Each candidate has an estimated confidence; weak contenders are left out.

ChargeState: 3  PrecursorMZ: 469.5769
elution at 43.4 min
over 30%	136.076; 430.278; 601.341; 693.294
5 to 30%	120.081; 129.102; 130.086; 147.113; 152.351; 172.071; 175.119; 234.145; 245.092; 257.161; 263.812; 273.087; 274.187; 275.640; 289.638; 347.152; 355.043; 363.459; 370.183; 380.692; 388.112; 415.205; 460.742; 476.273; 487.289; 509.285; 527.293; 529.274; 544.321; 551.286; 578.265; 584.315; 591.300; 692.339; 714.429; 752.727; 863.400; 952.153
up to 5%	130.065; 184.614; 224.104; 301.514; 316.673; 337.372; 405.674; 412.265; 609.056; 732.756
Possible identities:
1. [Carbamidomethyl]-SRNYDLGNGVVR	0.75
Peak assignments: 136.076 [Imm-Y], 172.071 [internal-GN], 175.119 [y(1)], 257.161 [y(2)-NH3], 274.187 [y(2)], 289.638 [b(4)²⁺], 347.152 [b(5)²⁺], 412.265 [y(4)-H2O], 415.205 [b(3)], 430.278 [y(4)], 527.293 [y(5)-NH3], 544.321 [y(5)], 578.265 [b(4)], 584.315 [y(6)-NH3], 601.341 [y(6)], 693.294 [b(5)], 714.429 [y(7)], 863.400 [b(7)]

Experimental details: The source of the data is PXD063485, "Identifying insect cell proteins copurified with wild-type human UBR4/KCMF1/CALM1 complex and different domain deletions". The origin of the sample is Trichoplusia ni. Complexes overexpressed in High Five cells, purified by HisTrap and size-exclusion chromatography; in-solution urea denaturation, DTT/IAA, digestion with trypsin, LysC or AspN (semi-specific N-terminal search); Orbitrap Exploris 480. Recorded for this sample: strain: High Five cells; material: purified recombinant human UBR4/KCMF1/CALM1 complex with copurified insect proteins; extract: HisTrap affinity and size-exclusion purification. The proteins underwent trypsin digestion. MS instrument: Orbitrap Exploris 480 | fragmentation: HCD.